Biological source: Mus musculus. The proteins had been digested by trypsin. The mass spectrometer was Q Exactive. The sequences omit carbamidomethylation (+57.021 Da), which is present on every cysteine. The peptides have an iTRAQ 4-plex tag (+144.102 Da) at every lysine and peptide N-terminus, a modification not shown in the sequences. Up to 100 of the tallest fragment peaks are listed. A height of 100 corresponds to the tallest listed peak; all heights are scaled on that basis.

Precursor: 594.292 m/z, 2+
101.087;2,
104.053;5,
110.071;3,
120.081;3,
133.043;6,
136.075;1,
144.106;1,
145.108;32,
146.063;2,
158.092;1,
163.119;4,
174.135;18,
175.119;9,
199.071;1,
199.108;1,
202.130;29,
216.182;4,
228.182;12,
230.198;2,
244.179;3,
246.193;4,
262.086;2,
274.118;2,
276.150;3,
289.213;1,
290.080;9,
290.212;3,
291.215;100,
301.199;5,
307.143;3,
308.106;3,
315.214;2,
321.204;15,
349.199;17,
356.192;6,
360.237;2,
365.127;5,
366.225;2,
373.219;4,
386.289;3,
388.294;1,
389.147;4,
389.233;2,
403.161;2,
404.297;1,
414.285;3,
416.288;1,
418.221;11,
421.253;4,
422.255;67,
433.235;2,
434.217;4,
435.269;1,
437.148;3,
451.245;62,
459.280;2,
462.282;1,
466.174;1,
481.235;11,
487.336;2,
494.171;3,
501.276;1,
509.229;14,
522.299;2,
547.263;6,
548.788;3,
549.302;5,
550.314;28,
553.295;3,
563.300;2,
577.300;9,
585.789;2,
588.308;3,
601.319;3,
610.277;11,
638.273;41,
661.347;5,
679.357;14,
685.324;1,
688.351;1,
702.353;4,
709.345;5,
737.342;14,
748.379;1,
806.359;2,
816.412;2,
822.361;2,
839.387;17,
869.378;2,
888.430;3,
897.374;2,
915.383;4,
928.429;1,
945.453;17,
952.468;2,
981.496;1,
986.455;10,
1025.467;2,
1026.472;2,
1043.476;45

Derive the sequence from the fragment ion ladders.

The precursor m/z of 594.292 at charge 2+ translates to a neutral mass of 1186.569 Da.

Starting from water plus a proton (19.018), the y series reads from the C-terminus:
y1 291.215: +272.197 = K(+144.10)
y2 451.245: +160.030 = C(+57.02)
y3 550.314: +99.069 = V
y4 679.357: +129.043 = E
y5 839.387: +160.030 = C(+57.02)
y6 986.455: +147.068 = F
MH+ - last y ion: 201.12 = G with the terminal +144.10

Starting from a proton (1.007), the b series reads from the N-terminus:
b1 202.130: +201.123 = G with the terminal +144.10
b2 349.199: +147.069 = F
b3 509.229: +160.030 = C(+57.02)
b4 638.273: +129.044 = E
b5 737.342: +99.069 = V
b6 897.374: +160.032 = C(+57.02)
Remaining mass between the last b ion and MH+ - H2O: 272.19 = K(+144.10)

The match is GFCEVCK (calculated mass 1186.572 Da).

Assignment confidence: high, 99%
Peak annotations: 291.215 -> y1 | 451.245 -> y2 | 550.314 -> y3 | 679.357 -> y4 | 839.387 -> y5 | 986.455 -> y6 | 202.130 -> b1 | 349.199 -> b2 | 509.229 -> b3 | 638.273 -> b4 | 737.342 -> b5 | 897.374 -> b6 | 433.235 -> y2-18 | 434.217 -> y2-17 | 661.347 -> y4-18 | 822.361 -> y5-17 | 174.135 -> a1 | 321.204 -> a2 | 481.235 -> a3 | 610.277 -> a4 | 709.345 -> a5 | 869.378 -> a6 | 262.086 -> internal-CE-28 | 290.080 -> internal-CE | 308.106 -> internal-FC | 389.147 -> internal-CEV | 437.148 -> internal-FCE | 120.081 -> imm F | 133.043 -> imm C(cam) | 145.108 -> whole tag